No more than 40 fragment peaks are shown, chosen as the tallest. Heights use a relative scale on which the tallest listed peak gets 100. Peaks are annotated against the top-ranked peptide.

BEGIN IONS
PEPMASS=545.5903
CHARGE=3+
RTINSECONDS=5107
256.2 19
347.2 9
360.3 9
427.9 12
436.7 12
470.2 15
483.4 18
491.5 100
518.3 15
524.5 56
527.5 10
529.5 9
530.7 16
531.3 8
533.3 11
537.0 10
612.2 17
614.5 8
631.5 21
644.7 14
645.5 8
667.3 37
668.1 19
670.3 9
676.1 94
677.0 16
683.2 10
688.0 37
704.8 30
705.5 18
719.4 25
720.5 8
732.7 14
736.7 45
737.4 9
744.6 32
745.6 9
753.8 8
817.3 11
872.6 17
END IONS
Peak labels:
533.3,y4
719.4,y6
360.3,y6(2+)
483.4,y8(2+)
614.5,y10(2+)
688.0,y11(2+)
736.7,y12(2+)
491.5,y12(3+)
670.3,b5
817.3,b6
744.6,b12(2+)
720.5,y6 isotope
Rank 1: YPM[Oxidation]FDFVSVDRDK
Conf.: firm
Other candidates: -
Precursor error: +2.7 ppm
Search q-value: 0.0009
Protein: Thioredoxin homolog (NWMN_1637, A0A0H3K931)
Position in protein: 44-56
Measured neutral mass: 1633.749 Da
Order not fixed by the main ion series: F4-D5, S8-V9, D10-D12

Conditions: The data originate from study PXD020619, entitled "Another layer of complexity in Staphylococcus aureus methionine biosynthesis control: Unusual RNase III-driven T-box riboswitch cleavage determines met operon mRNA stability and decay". Source species: Staphylococcus aureus subsp. aureus str. Newman. Sample conditions: strain: Newman; material: cells; medium: chemically defined medium without methionine; treatment: methionine addition after methionine deprivation; dose: 10 mM methionine; time: 60 min after methionine addition; method: Orbitrap Elite, label-free. The enzyme used for digestion was trypsin. Frag. method: CID. Fragment m/z values are accurate only to about 0.5.